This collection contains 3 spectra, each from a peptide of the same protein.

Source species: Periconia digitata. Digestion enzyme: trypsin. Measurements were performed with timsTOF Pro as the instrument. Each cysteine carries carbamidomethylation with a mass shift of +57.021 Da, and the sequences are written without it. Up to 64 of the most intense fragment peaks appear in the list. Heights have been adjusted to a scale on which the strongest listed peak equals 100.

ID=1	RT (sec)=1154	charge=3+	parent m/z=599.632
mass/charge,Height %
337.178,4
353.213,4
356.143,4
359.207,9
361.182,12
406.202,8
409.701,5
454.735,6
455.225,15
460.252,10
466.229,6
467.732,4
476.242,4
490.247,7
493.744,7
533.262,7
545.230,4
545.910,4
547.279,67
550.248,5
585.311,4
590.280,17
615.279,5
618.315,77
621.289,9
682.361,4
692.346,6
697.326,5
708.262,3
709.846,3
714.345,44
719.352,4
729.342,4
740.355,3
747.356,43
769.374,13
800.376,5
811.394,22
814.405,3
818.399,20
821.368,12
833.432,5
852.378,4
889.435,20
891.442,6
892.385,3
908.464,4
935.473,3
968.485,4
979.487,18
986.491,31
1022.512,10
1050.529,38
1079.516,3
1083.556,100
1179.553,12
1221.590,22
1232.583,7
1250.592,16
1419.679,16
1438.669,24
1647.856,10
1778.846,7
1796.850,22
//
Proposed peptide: MKVPEEPPAAEASVADR, probability 99%
Peak identities: [(361.182, "y3"), (460.252, "y4"), (547.279, "y5"), (618.315, "y6"), (747.356, "y7"), (818.399, "y8"), (409.701, "y8++"), (889.435, "y9"), (986.491, "y10"), (493.744, "y10++"), (1083.556, "y11"), (1438.669, "y14"), (769.374, "y15++"), (833.432, "y16++"), (359.207, "b3"), (585.311, "b5"), (714.345, "b6"), (811.394, "b7"), (406.202, "b7++"), (908.464, "b8"), (454.735, "b8++"), (979.487, "b9"), (490.247, "b9++"), (1050.529, "b10"), (1179.553, "b11"), (590.280, "b11++"), (1250.592, "b12"), (729.342, "y7-H2O"), (800.376, "y8-H2O"), (968.485, "y10-H2O"), (533.262, "y11-H2O++"), (1647.856, "y16-H2O"), (697.326, "b6-NH3"), (891.442, "b8-NH3"), (1232.583, "b12-H2O"), (1419.679, "b14-NH3"), (709.846, "b14-H2O++"), (356.143, "internal PEE"), (466.229, "internal PPAAE"), (550.248, "internal PEEPP"), (621.289, "internal PEEPPA")]

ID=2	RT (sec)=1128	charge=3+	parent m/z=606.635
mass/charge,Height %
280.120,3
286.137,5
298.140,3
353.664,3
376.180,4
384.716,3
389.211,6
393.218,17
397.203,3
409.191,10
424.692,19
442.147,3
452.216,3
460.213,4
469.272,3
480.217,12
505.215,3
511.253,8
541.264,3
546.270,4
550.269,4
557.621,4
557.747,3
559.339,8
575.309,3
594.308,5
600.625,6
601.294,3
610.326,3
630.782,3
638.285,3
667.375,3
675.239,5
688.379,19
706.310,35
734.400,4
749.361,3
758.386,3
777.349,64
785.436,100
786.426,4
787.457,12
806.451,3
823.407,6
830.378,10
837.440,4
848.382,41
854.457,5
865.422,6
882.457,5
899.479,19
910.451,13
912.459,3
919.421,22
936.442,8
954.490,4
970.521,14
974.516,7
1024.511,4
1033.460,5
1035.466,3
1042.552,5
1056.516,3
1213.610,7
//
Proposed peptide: EAHAAPEAAANPEAVIEK, probability 98%
Peak identities: [(559.339, "y5"), (688.379, "y6"), (785.436, "y7"), (393.218, "y7++"), (899.479, "y8"), (970.521, "y9"), (480.217, "b5"), (706.310, "b7"), (353.664, "b7++"), (777.349, "b8"), (848.382, "b9"), (424.692, "b9++"), (919.421, "b10"), (460.213, "b10++"), (1033.460, "b11"), (882.457, "y8-NH3"), (1024.511, "y10-NH3"), (830.378, "b9-H2O"), (600.625, "parent-H2O+++"), (298.140, "internal APE"), (397.203, "internal PEAV")]

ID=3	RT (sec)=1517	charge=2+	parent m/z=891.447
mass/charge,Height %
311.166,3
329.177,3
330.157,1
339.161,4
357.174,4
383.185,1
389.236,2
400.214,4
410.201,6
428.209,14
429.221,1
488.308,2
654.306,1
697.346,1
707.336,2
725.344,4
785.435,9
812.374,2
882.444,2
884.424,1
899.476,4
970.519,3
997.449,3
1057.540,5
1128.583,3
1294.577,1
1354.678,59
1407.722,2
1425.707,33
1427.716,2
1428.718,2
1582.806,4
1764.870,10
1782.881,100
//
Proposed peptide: EAGVAPEASANPEAVIEK, probability 99%
Peak identities: [(389.236, "y3"), (488.308, "y4"), (785.435, "y7"), (899.476, "y8"), (970.519, "y9"), (1057.540, "y10"), (1128.583, "y11"), (1354.678, "y13"), (1425.707, "y14"), (357.174, "b4"), (428.209, "b5"), (654.306, "b7"), (725.344, "b8"), (812.374, "b9"), (997.449, "b11"), (1294.577, "b14"), (1407.722, "y14-H2O"), (339.161, "b4-H2O"), (410.201, "b5-H2O"), (707.336, "b8-H2O"), (329.177, "a4"), (400.214, "a5"), (697.346, "a8"), (882.444, "parent-H2O++")]

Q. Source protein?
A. AMP-activated protein kinase glycogen-binding domain-containing protein (PDIGIT_LOCUS15635, A0A9W4USU9).

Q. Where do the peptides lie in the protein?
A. MKVPEEPPAAEASVADR (483-499), EAGVAPEASANPEAVIEK (525-542), EAHAAPEAAANPEAVIEK (682-699).

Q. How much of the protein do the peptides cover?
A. Of the 845 residues in the protein, the peptides cover 53, or 6%.